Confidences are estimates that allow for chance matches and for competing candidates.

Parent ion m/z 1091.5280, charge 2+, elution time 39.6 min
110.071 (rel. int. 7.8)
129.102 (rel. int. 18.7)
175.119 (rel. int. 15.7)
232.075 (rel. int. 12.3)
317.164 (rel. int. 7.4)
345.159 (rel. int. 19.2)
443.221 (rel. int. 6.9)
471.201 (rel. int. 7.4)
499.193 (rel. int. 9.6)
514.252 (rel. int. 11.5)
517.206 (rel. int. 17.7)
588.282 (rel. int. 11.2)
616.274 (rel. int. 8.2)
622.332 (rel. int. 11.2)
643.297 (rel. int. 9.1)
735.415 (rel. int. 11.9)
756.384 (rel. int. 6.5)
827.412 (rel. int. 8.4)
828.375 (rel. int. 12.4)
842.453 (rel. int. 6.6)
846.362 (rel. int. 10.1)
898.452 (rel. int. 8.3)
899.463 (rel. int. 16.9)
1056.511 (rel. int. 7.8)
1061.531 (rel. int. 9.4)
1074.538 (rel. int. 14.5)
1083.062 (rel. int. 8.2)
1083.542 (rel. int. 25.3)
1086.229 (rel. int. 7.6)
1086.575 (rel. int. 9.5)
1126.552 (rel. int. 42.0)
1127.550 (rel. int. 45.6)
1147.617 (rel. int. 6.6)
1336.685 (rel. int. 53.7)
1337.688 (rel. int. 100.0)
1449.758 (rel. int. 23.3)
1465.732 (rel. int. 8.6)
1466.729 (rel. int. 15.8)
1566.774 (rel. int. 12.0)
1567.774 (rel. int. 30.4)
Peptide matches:
#1 C(+71.04)GIGDVTEPLPMAAIEAMHR | 75%
Precursor neutral mass: 2181.041 Da
Explained peaks: 175.12 y(1)+; 443.22 y(3)+; 514.25 y(4)+; 643.30 y(5)+; 756.38 y(6)+; 827.41 y(7)+; 898.45 y(8)+; 1126.55 y(10)+; 1336.69 y(12)+; 1465.73 y(13)+; 1566.77 y(14)+; 232.08 b(2)+; 345.16 b(3)+; 517.21 b(5)+; 616.27 b(6)+; 846.36 b(8)+; 1056.51 b(10)+; 499.19 b(5)-H2O+; 317.16 a(3)+; 588.28 a(6)+; 110.07 imm(H); 1127.55 y(10)+ iso1

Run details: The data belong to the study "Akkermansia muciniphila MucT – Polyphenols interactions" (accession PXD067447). Source organism: Akkermansia muciniphila ATCC BAA-835. Proteins were cut into peptides with trypsin. Tandem mass spectra were obtained on Orbitrap Exploris 480 by means of HCD fragmentation.